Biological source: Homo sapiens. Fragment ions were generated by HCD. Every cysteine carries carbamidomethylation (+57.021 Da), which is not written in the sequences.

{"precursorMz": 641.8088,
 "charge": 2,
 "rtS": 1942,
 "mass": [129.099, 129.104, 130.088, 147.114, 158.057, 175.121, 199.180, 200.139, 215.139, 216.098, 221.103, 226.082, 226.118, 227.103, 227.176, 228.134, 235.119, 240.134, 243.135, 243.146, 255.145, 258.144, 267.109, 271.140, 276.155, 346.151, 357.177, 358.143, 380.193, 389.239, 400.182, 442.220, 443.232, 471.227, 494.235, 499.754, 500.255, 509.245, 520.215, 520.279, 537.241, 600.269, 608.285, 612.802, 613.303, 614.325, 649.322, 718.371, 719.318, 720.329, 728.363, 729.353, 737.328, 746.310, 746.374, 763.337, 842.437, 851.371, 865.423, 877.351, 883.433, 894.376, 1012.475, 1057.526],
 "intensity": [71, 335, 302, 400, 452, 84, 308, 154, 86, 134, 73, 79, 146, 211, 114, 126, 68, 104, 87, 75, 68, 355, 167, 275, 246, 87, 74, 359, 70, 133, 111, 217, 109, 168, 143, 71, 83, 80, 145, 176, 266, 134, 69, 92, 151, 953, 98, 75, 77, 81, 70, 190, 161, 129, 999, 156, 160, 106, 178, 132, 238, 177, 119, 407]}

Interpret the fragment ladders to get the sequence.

The precursor is at m/z 641.8088, its charge is 2+, and its neutral mass is 1281.603 Da.

y-ion ladder, read starting at the C-terminus, from H2O plus a proton (19.018):
y1 147.114: +128.096 = K
y2 276.155: +129.041 = E
y3 389.239: +113.084 = L/I
y4 520.279: +131.040 = M
y5 649.322: +129.043 = E
y6 746.374: +97.052 = P
y7 883.433: +137.059 = H
y8 1012.475: +129.042 = E
Going from the last y ion to the whole peptide (MH+): 270.14 = tentatively N + R, order unknown

b series (read from the N-terminus; start 1.007, a proton):
b1 158.057: +157.050 = N with the terminal +43.01
b2 271.140: +113.083 = L/I
b3 400.182: +129.042 = E
b4 537.241: +137.059 = H
b6 763.337: +226.096 = tentatively E + P, order unknown
b7 894.376: +131.039 = M
What remains between the final b ion and the whole peptide (MH+, less water)? 370.22 = an unassigned stretch

The matched sequence, [Carbamyl]-NLEHPEMLEK, has a theoretical mass of 1281.602 Da. Caveat: nothing in these steps tells L from I.

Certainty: 99%
What each peak is: 129.104 y1-H2O | 130.088 y1-NH3 | 147.114 y1 | 158.057 b1 | 215.139 int. LE-CO | 227.103 int. PE | 235.119 int. HP | 243.135 int. LE | 243.146 a2 | 258.144 y2-H2O | 267.109 int. EH | 271.140 b2 | 276.155 y2 | 358.143 int. PEM | 380.193 int. LEH | 389.239 y3 | 400.182 b3 | 442.220 y7^2+ | 471.227 int. PEML | 509.245 a4 | 520.215 b4-NH3 | 520.279 y4 | 537.241 b4 | 600.269 int. PEMLE | 649.322 y5 | 728.363 y6-H2O | 729.353 y6-NH3 | 746.310 b6-NH3 | 746.374 y6 | 763.337 b6 | 865.423 y7-H2O | 877.351 b7-NH3 | 883.433 y7 | 894.376 b7 | 1012.475 y8